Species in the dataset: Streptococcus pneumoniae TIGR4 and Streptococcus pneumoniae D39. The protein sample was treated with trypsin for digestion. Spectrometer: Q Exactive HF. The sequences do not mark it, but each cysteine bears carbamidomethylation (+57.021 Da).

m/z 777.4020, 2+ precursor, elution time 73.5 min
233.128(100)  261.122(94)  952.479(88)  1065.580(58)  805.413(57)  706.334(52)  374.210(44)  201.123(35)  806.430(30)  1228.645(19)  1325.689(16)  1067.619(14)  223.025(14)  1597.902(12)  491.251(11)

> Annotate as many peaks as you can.
* 201.123 = a2
* 233.128 = int. PY-CO
* 261.122 = int. PY
* 491.251 = y4
* 706.334 = y6
* 805.413 = y7
* 952.479 = y8
* 1065.580 = y9
* 1228.645 = y10
* 1325.689 = y11

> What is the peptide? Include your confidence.
DIPYLFVTNNTTR
Confidence: very high, 99%

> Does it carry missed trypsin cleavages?
Missed sites: 0.

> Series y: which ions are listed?
y4, y6, y7, y8, y9, y10 and y11.

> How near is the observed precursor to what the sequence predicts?
theoretical_mz=777.4016; error=+0.6 ppm.